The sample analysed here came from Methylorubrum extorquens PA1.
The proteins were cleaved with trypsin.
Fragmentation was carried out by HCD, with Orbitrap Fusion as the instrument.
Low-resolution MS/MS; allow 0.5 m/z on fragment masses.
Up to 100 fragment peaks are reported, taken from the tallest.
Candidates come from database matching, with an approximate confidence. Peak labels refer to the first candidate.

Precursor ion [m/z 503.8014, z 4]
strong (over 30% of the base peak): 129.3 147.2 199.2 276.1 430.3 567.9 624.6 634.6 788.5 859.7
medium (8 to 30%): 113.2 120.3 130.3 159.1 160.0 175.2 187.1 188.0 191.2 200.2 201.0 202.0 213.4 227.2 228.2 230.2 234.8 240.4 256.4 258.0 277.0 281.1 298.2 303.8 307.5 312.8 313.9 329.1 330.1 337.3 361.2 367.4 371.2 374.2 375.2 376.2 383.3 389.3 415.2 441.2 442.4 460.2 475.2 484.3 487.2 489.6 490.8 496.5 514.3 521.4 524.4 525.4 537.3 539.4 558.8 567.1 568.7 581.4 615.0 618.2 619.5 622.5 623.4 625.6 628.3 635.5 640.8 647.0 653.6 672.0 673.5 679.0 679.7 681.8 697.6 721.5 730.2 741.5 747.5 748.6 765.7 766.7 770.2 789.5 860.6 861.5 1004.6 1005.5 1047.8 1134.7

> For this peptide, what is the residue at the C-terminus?
It is lysine (K).

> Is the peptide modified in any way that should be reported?
No, none.

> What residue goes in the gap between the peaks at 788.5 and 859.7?
The residue matching the gap of 71.2 is alanine (A), residue mass 71.0.

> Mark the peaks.
147.2 (y1 +K), 374.2 (y3 +KV), 788.5 (y7), 859.7 (y8 +A), 430.3 (y8^2), 524.4 (y10^2 +GM), 1134.7 (y11 +S), 567.9 (y11^2), 624.6 (y12^2 +L), 539.4 (b5), 765.7 (b7 +LI), 129.3 (y1-H2O), 521.4 (b5-H2O), 634.6 (b6-H2O), 228.2 (b2 or y2-H2O), 635.5 (b6-H2O+i), 789.5 (y7+i), 860.6 (y8+i)

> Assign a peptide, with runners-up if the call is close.
* VKTPILILSGMAGIEDKVK	0.99

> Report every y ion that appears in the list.
y1, y3, y7, y8, y10, y11 and y12.

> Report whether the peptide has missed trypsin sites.
Total missed: 2 (after K2 and K17).

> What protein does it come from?
Cell cycle response regulator CtrA (ctrA, A0A2N9AXC6), residues 75 to 93 (shared; other genes: 1).

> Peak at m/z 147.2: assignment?
Peak m/z 147.2 -> y1: the last residue (K), charge 1+.